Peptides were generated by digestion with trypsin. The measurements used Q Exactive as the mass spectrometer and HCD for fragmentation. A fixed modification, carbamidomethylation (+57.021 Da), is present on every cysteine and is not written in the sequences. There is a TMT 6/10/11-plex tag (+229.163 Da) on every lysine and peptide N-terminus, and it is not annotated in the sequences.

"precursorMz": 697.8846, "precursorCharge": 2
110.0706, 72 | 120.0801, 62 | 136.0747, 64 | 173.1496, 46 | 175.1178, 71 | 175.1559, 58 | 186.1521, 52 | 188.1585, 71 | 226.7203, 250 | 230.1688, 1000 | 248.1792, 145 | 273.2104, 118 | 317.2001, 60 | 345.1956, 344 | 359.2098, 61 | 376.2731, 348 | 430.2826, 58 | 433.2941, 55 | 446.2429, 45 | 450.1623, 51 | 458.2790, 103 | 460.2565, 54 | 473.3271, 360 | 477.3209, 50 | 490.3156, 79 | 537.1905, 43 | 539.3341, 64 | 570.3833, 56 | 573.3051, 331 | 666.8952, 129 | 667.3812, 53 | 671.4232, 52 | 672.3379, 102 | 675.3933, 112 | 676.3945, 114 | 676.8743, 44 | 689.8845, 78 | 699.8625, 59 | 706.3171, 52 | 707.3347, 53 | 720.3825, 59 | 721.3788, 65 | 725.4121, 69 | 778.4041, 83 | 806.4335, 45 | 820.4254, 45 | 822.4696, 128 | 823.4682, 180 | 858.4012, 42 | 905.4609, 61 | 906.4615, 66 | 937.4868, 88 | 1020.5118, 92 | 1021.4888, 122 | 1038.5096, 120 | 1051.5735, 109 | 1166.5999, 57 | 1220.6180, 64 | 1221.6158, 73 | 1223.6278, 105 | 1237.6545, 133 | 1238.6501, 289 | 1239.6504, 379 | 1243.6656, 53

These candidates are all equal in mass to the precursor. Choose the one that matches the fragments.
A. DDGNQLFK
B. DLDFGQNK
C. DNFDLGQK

Choice B (DLDFGQNK). Looking at matched b and y ions, we get 2 for A, 10 for B and 2 for C.

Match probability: 0.99
Fragment annotation:
* 230.17 = whole tag
* 376.27 = y1
* 345.20 = b1
* 573.31 = b3
* 822.47 = y5
* 675.39 = y4
* 458.28 = b2
* 937.49 = y6
* 490.32 = y2
* 906.46 = b6 isotope
* 120.08 = imm(F)
* 905.46 = b6
* 317.20 = a1
* 720.38 = b4
* 430.28 = a2